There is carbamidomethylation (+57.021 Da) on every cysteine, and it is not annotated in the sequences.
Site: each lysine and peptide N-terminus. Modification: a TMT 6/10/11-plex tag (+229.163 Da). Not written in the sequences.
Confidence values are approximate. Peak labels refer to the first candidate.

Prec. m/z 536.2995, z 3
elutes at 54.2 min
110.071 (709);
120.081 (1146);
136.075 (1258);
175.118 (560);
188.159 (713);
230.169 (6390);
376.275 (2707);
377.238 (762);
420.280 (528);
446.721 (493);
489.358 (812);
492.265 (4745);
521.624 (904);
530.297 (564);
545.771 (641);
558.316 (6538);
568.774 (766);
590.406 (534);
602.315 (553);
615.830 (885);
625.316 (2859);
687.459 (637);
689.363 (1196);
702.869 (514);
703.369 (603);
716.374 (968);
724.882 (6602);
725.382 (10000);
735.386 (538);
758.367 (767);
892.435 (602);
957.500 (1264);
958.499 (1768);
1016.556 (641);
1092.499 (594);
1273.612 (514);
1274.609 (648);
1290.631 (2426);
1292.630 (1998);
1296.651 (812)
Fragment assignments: no ion series assigned
Rank 1: not identified
Observed mass: 1605.877 Da

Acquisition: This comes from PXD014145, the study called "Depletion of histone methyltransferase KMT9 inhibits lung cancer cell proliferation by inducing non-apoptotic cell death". organism=Homo sapiens. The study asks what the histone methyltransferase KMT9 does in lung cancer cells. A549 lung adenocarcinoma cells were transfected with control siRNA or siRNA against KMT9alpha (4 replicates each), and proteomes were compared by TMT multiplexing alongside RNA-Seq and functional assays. Sample details: strain: A549; material: cells; time: 3 days after transfection; medium: DMEM with 10% fetal calf serum; mixed conditions: siControl and siKMT9alpha knock-down, 4 replicates each. The peptides result from digestion with trypsin. Tandem mass spectra were obtained on Q Exactive by means of HCD fragmentation.